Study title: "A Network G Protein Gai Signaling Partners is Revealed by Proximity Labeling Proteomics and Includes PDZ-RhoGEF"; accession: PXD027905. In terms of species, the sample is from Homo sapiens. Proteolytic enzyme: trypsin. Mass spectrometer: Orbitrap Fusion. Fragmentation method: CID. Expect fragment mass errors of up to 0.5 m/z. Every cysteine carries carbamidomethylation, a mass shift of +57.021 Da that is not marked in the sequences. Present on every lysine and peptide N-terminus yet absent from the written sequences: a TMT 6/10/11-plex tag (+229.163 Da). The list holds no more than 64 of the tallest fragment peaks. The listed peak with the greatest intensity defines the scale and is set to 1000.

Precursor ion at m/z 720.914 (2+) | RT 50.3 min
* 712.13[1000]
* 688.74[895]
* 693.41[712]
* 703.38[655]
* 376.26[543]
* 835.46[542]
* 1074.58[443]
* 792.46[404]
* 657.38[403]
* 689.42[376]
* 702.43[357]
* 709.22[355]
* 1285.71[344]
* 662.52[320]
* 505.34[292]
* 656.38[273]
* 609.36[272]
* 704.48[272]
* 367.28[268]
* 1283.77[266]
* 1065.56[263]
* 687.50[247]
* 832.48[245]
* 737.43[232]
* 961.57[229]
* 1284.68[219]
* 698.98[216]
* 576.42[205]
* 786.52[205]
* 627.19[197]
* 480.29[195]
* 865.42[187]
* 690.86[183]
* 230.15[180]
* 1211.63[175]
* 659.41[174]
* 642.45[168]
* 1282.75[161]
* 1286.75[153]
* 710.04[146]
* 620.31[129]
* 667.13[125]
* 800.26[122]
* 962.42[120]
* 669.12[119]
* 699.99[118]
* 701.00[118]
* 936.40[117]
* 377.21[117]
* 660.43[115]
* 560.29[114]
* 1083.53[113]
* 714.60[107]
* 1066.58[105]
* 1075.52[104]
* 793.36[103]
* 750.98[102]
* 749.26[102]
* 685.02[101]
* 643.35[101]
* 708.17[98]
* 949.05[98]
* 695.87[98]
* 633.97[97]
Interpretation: HLEQQAEK
Reliability: confident, 99%
Mods: only the fixed ones
Intensity explained: 32%
Backbone bonds with an ion: 7 of 7
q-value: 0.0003
Measured neutral mass: 1439.813 Da
Residues the ladder does not order: none
Fragment annotation:
  367.28 b1+
  376.26 y1+
  377.21 y1+ 13C
  480.29 b2+
  505.34 y2+
  576.42 y3+
  609.36 b3+
  712.13 precursor-H2O++
  737.43 b4+
  832.48 y5+
  865.42 b5+
  936.40 b6+
  961.57 y6+
  962.42 y6+ 13C
  1065.56 b7+
  1066.58 b7+ 13C
  1074.58 y7+
  1075.52 y7+ 13C